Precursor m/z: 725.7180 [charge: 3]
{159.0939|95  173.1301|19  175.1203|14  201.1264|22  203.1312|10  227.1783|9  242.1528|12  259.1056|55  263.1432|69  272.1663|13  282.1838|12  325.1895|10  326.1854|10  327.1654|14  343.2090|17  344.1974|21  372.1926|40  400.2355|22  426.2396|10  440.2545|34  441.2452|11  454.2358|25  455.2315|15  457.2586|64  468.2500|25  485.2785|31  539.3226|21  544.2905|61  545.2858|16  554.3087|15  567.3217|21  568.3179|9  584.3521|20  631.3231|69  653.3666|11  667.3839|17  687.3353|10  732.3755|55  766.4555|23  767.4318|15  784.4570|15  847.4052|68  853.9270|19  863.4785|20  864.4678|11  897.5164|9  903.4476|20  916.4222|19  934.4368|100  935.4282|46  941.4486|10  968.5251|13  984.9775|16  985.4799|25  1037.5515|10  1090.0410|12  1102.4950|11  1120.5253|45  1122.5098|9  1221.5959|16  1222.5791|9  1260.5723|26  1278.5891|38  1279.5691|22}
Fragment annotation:
- 159.0939: imm(W)
- 173.1301: internal SL-CO
- 175.1203: y1
- 201.1264: internal SL
- 227.1783: internal LL
- 259.1056: b3
- 272.1663: internal LGT
- 326.1854: y3-NH3
- 343.2090: y3
- 344.1974: a4
- 372.1926: b4
- 400.2355: y4
- 457.2586: y5
- 468.2500: b5-NH3
- 485.2785: b5
- 544.2905: y6
- 567.3217: b6-NH3
- 584.3521: b6
- 631.3231: y7
- 653.3666: b7-H2O
- 687.3353: y14-H2O++
- 732.3755: y8
- 766.4555: b8-H2O
- 767.4318: b8-NH3
- 784.4570: b8
- 847.4052: y9
- 916.4222: y10-H2O
- 934.4368: y10
- 1102.4950: y11-H2O
- 1120.5253: y11
- 1260.5723: y13-H2O
- 1278.5891: y13
Best match: SGNLLVSLLGTWSDTSSGGPAR
How sure: very strong, 99%
PTMs: none
Formula: C93H151N27O33
Bonds covered: 16 of 21
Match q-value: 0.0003
From protein: Protein transport protein Sec61 subunit alpha isoform 1 (SEC61A1, P61619)
Protein positions: 313-334
Neutral mass: 2174.132 Da
Termini: one end was not made by the enzyme

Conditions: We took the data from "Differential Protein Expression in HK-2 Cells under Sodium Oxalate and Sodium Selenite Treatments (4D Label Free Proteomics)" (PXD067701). The sample originates from Homo sapiens. Conditions of this sample: strain: HK-2; material: cells; treatment: sodium oxalate. Proteins were proteolysed with trypsin. The mass spectrometer used was Q Exactive, with HCD as the fragmentation method.